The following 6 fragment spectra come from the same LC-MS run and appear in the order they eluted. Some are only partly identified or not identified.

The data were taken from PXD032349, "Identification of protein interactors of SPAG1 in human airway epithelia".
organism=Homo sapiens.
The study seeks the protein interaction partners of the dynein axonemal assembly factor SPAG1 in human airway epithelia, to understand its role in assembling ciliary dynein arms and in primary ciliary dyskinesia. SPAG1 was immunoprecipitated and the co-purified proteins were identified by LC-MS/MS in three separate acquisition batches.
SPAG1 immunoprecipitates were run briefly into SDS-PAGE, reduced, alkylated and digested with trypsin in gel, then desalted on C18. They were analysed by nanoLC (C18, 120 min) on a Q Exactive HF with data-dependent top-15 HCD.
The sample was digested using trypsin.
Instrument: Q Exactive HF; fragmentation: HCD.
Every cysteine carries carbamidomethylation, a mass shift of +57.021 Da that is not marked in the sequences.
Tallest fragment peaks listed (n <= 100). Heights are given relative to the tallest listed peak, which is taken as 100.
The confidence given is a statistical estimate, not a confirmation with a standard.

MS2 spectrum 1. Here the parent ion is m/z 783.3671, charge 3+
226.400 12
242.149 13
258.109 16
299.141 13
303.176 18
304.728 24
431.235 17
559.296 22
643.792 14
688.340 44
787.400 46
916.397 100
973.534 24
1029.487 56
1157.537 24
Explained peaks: 242.149 internal-LQ, 258.109 internal-QE, 303.176 y2+, 431.235 y3+, 559.296 y4+, 643.792 b11++, 688.340 y5+, 787.400 y6+, 916.397 b8+, 1029.487 b9+, 1157.537 b10+
Hits:
1. [Acetyl]-RLDGESSELQEQM[Oxidation]VEQQQR: likely

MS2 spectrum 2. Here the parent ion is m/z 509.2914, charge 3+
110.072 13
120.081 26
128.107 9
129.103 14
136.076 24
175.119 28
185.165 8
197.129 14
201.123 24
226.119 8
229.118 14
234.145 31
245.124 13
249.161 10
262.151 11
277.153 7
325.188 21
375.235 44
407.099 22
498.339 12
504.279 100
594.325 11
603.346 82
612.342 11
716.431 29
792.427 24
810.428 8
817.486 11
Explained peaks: 175.119 y1+, 197.129 b2+, 226.119 internal-PQ, 245.124 y2-NH3+, 262.151 y2+, 325.188 b3+, 504.279 y4+, 594.325 b6-H2O+, 603.346 y5+, 612.342 b6+, 716.431 y6+, 792.427 b8-H2O+, 810.428 b8+, 817.486 y7+
Hits:
1. VPQVSTPTLVE[Methyl]VSR: likely

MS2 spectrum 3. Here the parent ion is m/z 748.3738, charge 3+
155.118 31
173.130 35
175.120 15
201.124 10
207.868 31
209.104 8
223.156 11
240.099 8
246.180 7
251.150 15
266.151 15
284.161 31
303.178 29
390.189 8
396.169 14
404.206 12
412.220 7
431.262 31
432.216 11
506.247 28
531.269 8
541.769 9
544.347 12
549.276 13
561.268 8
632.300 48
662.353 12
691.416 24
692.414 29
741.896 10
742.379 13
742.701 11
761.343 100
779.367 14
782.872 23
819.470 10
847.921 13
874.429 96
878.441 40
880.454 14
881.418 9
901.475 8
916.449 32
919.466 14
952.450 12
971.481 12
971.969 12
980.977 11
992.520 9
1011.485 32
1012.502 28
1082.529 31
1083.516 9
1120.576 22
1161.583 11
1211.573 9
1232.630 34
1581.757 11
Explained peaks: 175.120 y1+, 209.104 internal-AH, 223.156 internal-HI-CO, 251.150 internal-HI, 266.151 b2-H2O+, 284.161 b2+, 303.178 y3+, 412.220 b3+, 432.216 y4+, 506.247 y9++, 531.269 b4-H2O+, 541.769 y10++, 549.276 b4+, 561.268 y5+, 632.300 y6+, 741.896 b12++, 742.379 p-H2O+++, 742.701 p-NH3+++, 761.343 y7+, 782.872 y14-NH3++, 847.921 y15++, 874.429 y8+, 916.449 y16++, 919.466 b7+, 971.481 y17-H2O++, 971.969 y17-NH3++, 1011.485 y9+, 1082.529 y10+, 1161.583 b9+, 1211.573 y11+, 1232.630 b10+, 1581.757 y14+
Hits:
1. [Acetyl]-LQQHIQELEAHLEAEEGAR: likely

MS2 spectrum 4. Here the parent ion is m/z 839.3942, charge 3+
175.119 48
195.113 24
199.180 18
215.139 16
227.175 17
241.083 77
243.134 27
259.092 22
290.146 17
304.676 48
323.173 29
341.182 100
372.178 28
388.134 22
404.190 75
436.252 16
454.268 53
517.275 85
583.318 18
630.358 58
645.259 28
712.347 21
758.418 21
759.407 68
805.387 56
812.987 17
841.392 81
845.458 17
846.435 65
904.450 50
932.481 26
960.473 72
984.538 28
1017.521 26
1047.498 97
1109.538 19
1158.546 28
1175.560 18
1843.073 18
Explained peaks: 175.119 y1+, 195.113 b2-H2O+, 199.180 internal-LL-CO, 215.139 internal-LE-CO, 227.175 internal-LL, 241.083 internal-EE-H2O, 243.134 internal-LE, 259.092 internal-EE, 290.146 y2+, 323.173 b3-H2O+, 341.182 b3+, 372.178 internal-LEE, 388.134 internal-EEE, 404.190 y3+, 436.252 b4-H2O+, 454.268 b4+, 517.275 y4+, 583.318 b5+, 630.358 y5+, 712.347 b6+, 759.407 y6+, 841.392 b7+, 846.435 y7+, 960.473 y8+, 1047.498 y9+, 1158.546 y10-NH3+, 1175.560 y10+
Hits:
1. [Acetyl]-LGQLEEELEEEQSNSELLNDR: very likely

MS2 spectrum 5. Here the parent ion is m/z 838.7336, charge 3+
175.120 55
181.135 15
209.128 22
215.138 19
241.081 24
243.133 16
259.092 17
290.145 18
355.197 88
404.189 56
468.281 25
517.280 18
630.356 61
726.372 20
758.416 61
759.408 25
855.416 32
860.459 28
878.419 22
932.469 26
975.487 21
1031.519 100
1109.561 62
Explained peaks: 175.120 y1+, 209.128 b2-H2O+, 215.138 internal-LE-CO, 241.081 internal-EE-H2O, 243.133 internal-LE, 259.092 internal-EE, 290.145 y2+, 355.197 b3+, 404.189 y3+, 468.281 b4+, 517.280 y4+, 630.356 y5+, 726.372 b6+, 759.408 y6+, 855.416 b7+, 860.459 y7+, 1031.519 y9+
Hits:
1. [Acetyl]-IAQLEEELEEEQGNTELINDR: very likely

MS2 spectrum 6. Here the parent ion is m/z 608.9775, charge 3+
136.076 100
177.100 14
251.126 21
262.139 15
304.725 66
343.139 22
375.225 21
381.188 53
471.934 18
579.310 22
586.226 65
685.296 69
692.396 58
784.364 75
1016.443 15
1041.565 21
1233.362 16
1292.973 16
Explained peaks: 136.076 Imm-Y, 262.139 y2+, 343.139 b2+, 375.225 y3+, 579.310 y5+, 586.226 b5+, 685.296 b6+, 692.396 y6+, 784.364 b7+, 1016.443 b9-H2O+, 1041.565 y9+
Hits:
1. [Acetyl]-HYAGDVVYSVIGFIDK: likely